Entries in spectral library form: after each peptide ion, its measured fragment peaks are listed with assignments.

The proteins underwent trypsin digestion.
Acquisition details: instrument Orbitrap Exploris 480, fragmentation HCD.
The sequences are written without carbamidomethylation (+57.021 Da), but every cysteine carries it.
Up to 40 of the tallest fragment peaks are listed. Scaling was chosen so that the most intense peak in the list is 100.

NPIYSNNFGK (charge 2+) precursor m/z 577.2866
mz 110.072 abund 31
mz 116.071 abund 14
mz 136.076 abund 11 (Imm-Y)
mz 144.066 abund 17
mz 173.129 abund 32
mz 175.119 abund 16
mz 183.149 abund 19
mz 204.135 abund 14 (y2)
mz 209.092 abund 12
mz 212.103 abund 15 (b2)
mz 220.635 abund 30
mz 227.103 abund 25
mz 280.166 abund 27
mz 308.161 abund 34 (b3-17)
mz 325.188 abund 29 (b3)
mz 343.209 abund 24
mz 384.193 abund 13
mz 440.262 abund 78
mz 520.265 abund 26 (y9^2)
mz 560.260 abund 18
mz 579.293 abund 13 (y5)
mz 610.824 abund 11
mz 630.585 abund 12
mz 633.980 abund 18
mz 635.087 abund 22
mz 635.336 abund 18
mz 666.322 abund 51 (y6)
mz 736.051 abund 11
mz 777.914 abund 13
mz 781.741 abund 16
mz 814.098 abund 12
mz 827.937 abund 15
mz 828.438 abund 19
mz 829.384 abund 100 (y7)
mz 846.448 abund 18
mz 942.468 abund 28 (y8)
mz 949.971 abund 25
mz 986.006 abund 12
mz 999.501 abund 14
mz 1000.002 abund 21
Confidence in the match: near certain

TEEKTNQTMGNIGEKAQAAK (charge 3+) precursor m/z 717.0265
mz 102.055 abund 13 (Imm-E)
mz 104.053 abund 16 (Imm-M)
mz 129.103 abund 61 (y1-18)
mz 130.087 abund 15 (y1-17)
mz 147.113 abund 32 (y1)
mz 203.103 abund 35 (a2)
mz 231.098 abund 44 (b2)
mz 240.134 abund 22
mz 360.141 abund 13 (b3)
mz 401.725 abund 17 (y8^2)
mz 457.714 abund 13 (b8-18^2)
mz 458.280 abund 13
mz 466.719 abund 12 (b8^2)
mz 543.813 abund 14
mz 597.315 abund 14 (y17^3)
mz 609.310 abund 12 (y12^2)
mz 616.382 abund 12 (y6)
mz 617.771 abund 14 (b11^2)
mz 634.324 abund 13
mz 634.658 abund 18
mz 640.328 abund 34 (y18^3)
mz 659.843 abund 17 (y13^2)
mz 674.317 abund 15 (b12^2)
mz 698.347 abund 15
mz 699.342 abund 19
mz 702.351 abund 12
mz 711.021 abund 25 (precursor-18^3)
mz 711.351 abund 51 (precursor-17^3)
mz 780.896 abund 15 (y15^2)
mz 802.442 abund 100 (y8)
mz 831.412 abund 60 (y16^2)
mz 895.469 abund 25 (y17^2)
mz 915.517 abund 13 (y9)
mz 932.433 abund 15 (b8)
mz 951.486 abund 12 (y18-17^2)
mz 959.988 abund 35 (y18^2)
mz 1029.578 abund 11 (y10)
mz 1069.569 abund 11 (y11-17)
mz 1086.598 abund 35 (y11)
mz 1234.542 abund 18 (b11)
Confidence in the match: near certain

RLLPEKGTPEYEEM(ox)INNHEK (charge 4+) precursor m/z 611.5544
mz 101.071 abund 18
mz 102.055 abund 61 (Imm-E)
mz 110.071 abund 49 (Imm-H)
mz 129.103 abund 100 (y1-18)
mz 136.076 abund 51 (Imm-Y)
mz 147.113 abund 23 (y1)
mz 209.104 abund 18
mz 227.103 abund 20
mz 234.145 abund 36
mz 383.277 abund 48 (b3)
mz 448.273 abund 19 (b8^2)
mz 529.975 abund 19
mz 561.322 abund 22 (b10^2)
mz 572.323 abund 27
mz 572.657 abund 34
mz 572.991 abund 44
mz 591.303 abund 21
mz 595.555 abund 22 (precursor-64^4)
mz 595.805 abund 38 (precursor-64^4 13C)
mz 607.052 abund 33 (precursor-18^4)
mz 607.304 abund 50 (precursor-17^4)
mz 607.543 abund 32
mz 609.378 abund 30 (b5)
mz 641.301 abund 37 (y5)
mz 642.856 abund 18 (b11^2)
mz 653.678 abund 25
mz 692.026 abund 22
mz 707.372 abund 20 (b12^2)
mz 722.364 abund 24
mz 722.564 abund 28
mz 735.036 abund 30
mz 737.000 abund 21
mz 743.342 abund 24
mz 754.385 abund 23 (y6)
mz 766.363 abund 21 (b19^3)
mz 771.900 abund 23 (b13^2)
mz 772.388 abund 34
mz 774.840 abund 38 (y12^2)
mz 778.051 abund 49
mz 837.423 abund 20 (y7-64)
Confidence in the match: near certain